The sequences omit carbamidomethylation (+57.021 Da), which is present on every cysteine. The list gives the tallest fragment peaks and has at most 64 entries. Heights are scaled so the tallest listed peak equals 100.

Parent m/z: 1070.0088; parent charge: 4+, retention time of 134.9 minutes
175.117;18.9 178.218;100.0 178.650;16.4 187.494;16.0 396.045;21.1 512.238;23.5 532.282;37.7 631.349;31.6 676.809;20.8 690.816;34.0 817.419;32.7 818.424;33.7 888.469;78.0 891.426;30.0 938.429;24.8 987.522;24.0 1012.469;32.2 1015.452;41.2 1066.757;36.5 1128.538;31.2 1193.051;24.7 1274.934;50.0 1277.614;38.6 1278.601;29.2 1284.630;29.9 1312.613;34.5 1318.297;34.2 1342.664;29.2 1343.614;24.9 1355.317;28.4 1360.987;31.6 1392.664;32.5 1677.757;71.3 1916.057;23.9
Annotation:
175.117 → y1
532.282 → y5
631.349 → y6
817.419 → y7
888.469 → y8
987.522 → y9
1284.630 → y11
1277.614 → y23++
1392.664 → y25++
1274.934 → y35+++
512.238 → b5
690.816 → b13++
818.424 → y7 isotope
Best hit: TPQQGAQTSLHCALTEGLEILSGNHFSDCHVAWVSAQAR [90%]
Modifications: only the fixed ones; Molecular formula: C182H282N56O60S2; Share of listed intensity explained: 40%; Backbone bonds with an ion: 12 of 38; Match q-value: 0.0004; Protein match: Retinol dehydrogenase 11 (RDH11, Q8TC12); Residues: 259-297; Species: Homo sapiens; Neutral mass: 4276.006 Da; Residues whose order the peaks leave open: T1-Q4, A6-A13, T15-E16, G17-D28, C29-H30, S35-A38

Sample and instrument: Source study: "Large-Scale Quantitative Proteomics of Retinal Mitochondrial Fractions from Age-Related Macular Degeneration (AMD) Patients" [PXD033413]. The sample derives from Homo sapiens. Recorded for this sample: material: retinal pigment epithelium, organelle-enriched fraction; clinical group: no AMD (Minnesota Grading System stage 1). Cleaved with trypsin. The instrument in this experiment was Orbitrap Fusion Lumos.